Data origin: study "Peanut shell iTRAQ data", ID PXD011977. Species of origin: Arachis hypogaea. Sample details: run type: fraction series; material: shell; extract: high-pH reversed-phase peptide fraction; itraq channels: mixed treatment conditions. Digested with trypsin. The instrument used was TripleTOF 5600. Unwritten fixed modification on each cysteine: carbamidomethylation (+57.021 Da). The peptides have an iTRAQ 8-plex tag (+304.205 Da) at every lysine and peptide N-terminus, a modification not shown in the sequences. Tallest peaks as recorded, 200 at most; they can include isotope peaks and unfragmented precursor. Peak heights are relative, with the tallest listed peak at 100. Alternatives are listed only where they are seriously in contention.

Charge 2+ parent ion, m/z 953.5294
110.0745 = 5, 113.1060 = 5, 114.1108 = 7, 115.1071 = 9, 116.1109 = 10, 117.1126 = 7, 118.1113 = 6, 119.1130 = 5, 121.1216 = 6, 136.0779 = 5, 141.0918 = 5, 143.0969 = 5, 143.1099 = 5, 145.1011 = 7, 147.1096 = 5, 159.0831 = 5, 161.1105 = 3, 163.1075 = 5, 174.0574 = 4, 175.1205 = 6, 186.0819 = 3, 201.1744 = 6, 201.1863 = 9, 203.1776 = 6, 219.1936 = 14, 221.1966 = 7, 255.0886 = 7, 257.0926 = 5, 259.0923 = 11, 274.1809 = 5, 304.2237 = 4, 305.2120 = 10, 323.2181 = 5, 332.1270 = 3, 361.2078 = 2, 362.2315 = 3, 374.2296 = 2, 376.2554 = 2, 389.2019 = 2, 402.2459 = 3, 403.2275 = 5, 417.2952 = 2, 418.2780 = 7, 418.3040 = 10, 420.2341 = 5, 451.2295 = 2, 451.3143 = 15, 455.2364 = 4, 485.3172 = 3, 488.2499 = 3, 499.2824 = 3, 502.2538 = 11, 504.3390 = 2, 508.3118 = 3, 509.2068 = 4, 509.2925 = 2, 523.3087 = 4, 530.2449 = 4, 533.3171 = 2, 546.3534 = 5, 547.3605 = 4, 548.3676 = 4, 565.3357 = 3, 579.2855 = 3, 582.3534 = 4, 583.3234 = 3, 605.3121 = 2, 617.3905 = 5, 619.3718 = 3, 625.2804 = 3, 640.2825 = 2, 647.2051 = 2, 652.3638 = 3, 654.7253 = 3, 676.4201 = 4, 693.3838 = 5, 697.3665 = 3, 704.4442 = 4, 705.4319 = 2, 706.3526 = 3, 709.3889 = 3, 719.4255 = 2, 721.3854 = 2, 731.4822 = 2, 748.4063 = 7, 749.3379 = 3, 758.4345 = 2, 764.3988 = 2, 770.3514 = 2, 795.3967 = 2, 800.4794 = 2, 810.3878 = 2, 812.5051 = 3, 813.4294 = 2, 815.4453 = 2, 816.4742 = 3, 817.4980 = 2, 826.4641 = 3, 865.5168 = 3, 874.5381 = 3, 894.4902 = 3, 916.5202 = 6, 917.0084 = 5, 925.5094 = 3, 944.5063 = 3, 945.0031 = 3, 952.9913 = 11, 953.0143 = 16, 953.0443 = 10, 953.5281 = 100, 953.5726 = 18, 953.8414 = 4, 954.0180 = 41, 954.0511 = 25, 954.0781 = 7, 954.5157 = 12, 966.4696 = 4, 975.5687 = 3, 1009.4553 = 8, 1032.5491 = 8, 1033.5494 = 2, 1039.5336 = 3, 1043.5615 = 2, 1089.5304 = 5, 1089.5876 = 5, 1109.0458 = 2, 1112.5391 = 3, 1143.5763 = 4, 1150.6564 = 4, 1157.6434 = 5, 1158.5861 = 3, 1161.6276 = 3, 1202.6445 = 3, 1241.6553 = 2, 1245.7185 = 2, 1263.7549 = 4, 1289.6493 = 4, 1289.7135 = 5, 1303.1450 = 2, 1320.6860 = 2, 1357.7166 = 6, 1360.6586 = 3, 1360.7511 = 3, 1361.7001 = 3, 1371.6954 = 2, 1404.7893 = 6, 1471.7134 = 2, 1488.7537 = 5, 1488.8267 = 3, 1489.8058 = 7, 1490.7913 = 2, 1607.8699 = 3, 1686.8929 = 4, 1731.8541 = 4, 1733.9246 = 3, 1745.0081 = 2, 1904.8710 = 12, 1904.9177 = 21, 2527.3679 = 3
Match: LQASLGTIQSAEEVR
Match confidence: very likely
Modified residues: only the fixed ones
Error: -1.7 ppm
Explained intensity: 28%
Bonds covered: 9 of 14
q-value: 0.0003
Order not fixed by the main ion series: I8-E12, E13-V14
What each peak is: 175.1205 = y1 | 403.2275 = y3 | 1032.5491 = y9 | 1089.5304 = y10 | 1202.6445 = y11 | 1289.6493 = y12 | 1488.7537 = y14 | 418.3040 = b1 | 546.3534 = b2 | 617.3905 = b3 | 817.4980 = b5 | 874.5381 = b6 | 975.5687 = b7 | 1471.7134 = y14-NH3 | 800.4794 = b5-NH3 | 944.5063 = prec-H2O 2+ | 953.5281 = prec 2+ | 305.2120 = cleaved tag | 113.1060 = tag reporter | 114.1108 = tag reporter | 115.1071 = tag reporter | 116.1109 = tag reporter | 117.1126 = tag reporter | 118.1113 = tag reporter | 119.1130 = tag reporter | 121.1216 = tag reporter | 547.3605 = b2 13C | 945.0031 = prec-H2O 2+ 13C | 1033.5494 = y9 13C